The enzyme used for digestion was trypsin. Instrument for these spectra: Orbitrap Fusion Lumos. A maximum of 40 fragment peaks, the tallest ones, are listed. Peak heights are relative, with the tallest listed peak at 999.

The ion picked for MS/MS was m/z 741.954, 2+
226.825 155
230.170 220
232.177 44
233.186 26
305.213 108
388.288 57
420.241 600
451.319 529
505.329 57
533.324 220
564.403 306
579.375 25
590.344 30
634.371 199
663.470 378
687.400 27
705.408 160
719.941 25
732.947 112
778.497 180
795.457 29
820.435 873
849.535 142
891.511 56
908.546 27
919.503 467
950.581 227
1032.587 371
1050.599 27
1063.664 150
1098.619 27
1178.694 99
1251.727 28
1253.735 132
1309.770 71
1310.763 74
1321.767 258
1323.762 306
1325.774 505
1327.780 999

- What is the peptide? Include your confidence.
  (+304.21)-DITADVLK(+304.21) (0.99)

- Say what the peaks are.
  305.213 -> whole tag, 420.241 -> b1, 451.319 -> y1, 505.329 -> a2, 533.324 -> b2, 564.403 -> y2, 634.371 -> b3, 663.470 -> y3, 687.400 -> b4-H2O, 705.408 -> b4, 732.947 -> precursor-H2O++, 778.497 -> y4, 820.435 -> b5, 849.535 -> y5, 891.511 -> a6, 919.503 -> b6, 950.581 -> y6, 1032.587 -> b7, 1063.664 -> y7

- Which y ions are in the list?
  y1, y2, y3, y4, y5, y6 and y7.